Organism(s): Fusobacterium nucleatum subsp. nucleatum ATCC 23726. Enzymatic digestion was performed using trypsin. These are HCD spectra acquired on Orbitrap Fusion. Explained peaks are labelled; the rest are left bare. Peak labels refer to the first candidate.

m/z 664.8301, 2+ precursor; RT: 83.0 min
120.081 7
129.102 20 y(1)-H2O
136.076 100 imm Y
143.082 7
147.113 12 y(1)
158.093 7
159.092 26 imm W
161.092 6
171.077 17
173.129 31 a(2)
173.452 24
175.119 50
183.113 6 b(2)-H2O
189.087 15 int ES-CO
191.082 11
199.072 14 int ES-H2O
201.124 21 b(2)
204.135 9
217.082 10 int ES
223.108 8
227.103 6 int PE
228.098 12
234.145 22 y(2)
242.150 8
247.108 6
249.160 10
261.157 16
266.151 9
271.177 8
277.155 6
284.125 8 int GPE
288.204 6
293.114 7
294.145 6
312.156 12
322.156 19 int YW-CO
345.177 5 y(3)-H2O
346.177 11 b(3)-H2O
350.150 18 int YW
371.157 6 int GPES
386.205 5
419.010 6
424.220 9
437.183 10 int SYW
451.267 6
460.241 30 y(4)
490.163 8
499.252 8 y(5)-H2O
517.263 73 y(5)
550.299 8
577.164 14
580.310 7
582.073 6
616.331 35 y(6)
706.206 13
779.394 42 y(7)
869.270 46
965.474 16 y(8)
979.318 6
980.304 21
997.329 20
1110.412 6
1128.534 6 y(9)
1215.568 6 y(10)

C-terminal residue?
The residue is lysine (K).

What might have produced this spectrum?
ISYWYVGPESK [firm, 99%]

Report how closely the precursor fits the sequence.
The expected m/z is 664.8297, making the error +0.6 ppm.

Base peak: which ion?
For m/z 136.076, the assignment is imm Y: the immonium ion of tyrosine.